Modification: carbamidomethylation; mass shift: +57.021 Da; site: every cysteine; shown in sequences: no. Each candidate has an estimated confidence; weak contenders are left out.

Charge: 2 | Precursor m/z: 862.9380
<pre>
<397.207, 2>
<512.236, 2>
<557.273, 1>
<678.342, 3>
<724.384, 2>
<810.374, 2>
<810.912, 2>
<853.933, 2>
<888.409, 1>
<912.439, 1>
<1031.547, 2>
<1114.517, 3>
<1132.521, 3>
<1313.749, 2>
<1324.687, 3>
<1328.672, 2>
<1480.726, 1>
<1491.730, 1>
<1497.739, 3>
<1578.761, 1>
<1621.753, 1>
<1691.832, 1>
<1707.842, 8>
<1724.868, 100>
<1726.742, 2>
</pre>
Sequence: NLNTNHGHILVDYSK
Conf.: probable, 90%
PTMs: none
Chemical formula: C75H117N23O24
Calculated mass: 1723.8642 Da
Precursor error: -1.6 ppm
Explained intensity: 80%
Observed mass: 1723.861 Da
Cleavage: one end was not made by the enzyme
Matched peaks: 397.207 -> y(3) | 512.236 -> y(4) | 724.384 -> y(6) | 1031.547 -> y(9) | 1497.739 -> y(13) | 557.273 -> b(5) | 888.409 -> b(8) | 1328.672 -> b(12) | 1491.730 -> b(13) | 1578.761 -> b(14) | 1480.726 -> y(13)-NH3 | 853.933 -> prec-H2O++ | 1724.868 -> prec

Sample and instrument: The sample is from Mus musculus. Conditions of this sample: treatment: proximity-dependent biotinylation of Lima1 interactors; extract: anti-biotin antibody enrichment of biotinylated peptides. Cleavage enzyme: trypsin. Data were collected on timsTOF Pro. Fragments with a clear isotope pattern were recalculated as singly charged ions.